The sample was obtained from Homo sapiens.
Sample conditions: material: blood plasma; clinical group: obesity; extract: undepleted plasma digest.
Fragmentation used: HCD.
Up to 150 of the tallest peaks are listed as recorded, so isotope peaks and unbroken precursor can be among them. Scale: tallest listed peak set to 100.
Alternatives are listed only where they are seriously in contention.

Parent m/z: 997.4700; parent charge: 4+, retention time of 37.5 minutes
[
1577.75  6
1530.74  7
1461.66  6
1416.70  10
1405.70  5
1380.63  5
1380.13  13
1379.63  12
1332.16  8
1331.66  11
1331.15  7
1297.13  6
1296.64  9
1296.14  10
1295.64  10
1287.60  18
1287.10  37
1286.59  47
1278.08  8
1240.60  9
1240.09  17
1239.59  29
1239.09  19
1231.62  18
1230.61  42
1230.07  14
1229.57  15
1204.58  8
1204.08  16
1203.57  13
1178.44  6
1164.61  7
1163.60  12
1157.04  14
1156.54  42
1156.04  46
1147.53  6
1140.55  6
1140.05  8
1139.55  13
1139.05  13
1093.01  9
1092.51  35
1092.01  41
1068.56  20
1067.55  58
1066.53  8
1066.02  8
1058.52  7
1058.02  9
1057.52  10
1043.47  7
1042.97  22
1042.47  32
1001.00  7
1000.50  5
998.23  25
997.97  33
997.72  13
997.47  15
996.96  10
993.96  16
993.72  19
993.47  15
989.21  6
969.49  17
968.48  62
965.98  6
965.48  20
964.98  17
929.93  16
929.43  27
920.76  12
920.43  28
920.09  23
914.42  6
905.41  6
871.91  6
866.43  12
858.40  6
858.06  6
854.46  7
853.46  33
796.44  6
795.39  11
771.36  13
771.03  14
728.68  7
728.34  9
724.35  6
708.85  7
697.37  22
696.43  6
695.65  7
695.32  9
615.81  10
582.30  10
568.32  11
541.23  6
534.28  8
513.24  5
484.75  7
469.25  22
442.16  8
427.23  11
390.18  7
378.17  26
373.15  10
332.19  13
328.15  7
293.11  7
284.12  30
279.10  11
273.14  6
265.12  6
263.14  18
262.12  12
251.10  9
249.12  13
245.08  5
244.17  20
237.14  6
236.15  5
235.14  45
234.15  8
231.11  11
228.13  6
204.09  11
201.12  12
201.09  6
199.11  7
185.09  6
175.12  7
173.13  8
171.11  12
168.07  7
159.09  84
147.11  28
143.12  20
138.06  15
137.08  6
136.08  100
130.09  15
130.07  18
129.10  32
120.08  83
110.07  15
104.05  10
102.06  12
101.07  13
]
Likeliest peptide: [Acetyl]-RTPEVTC[Carbamidomethyl]VVVDVSQEDPEVQFNWYVDGVEVHNAK
ID confidence: 90%
Mods: acetylation on the N-terminus and carbamidomethylation on C7
Matched intensity: 45%
Backbone bonds with an ion: 12 of 33
Protein match: Immunoglobulin heavy constant gamma 4 (IGHG4, P01861)
Location: 135-168
Measured neutral mass: 3985.851 Da
Stretches of unproven order: R1-D16, P17-F21, G27-V28, N32-A33
Ions assigned:
101.07	imm. Q
102.06	imm. E
110.07	imm. H
120.08	imm. F
129.10	y1-H2O
130.09	y1-NH3
136.08	imm. Y
137.08	imm. Y M+1
147.11	y1
159.09	imm. W
171.11	int. TP-CO
199.11	int. TP
201.12	y2-NH3
228.13	int. VQ
235.14	int. YV-CO
236.15	int. YV-CO M+1
237.14	int. VH
245.08	int. ED
262.12	int. FN
263.14	int. YV
328.15	int. TPE
332.19	y3
378.17	int. YVD
390.18	int. QFN
427.23	y8²⁺
469.25	y4
484.75	y9²⁺
534.28	y10²⁺
568.32	y5
615.81	y11²⁺
697.37	y6
708.85	y12²⁺
853.46	y8
854.46	y8 M+1
968.48	y9
969.49	y9 M+1
1066.02	y18²⁺
1066.53	b9-H2O
1067.55	y10
1068.56	y10 M+1
1230.61	y11
1231.62	y11 M+1
1286.59	y22-H2O²⁺
1287.10	y22-H2O²⁺ M+1
1287.60	y22-H2O²⁺ M+2
1416.70	y12
1530.74	y13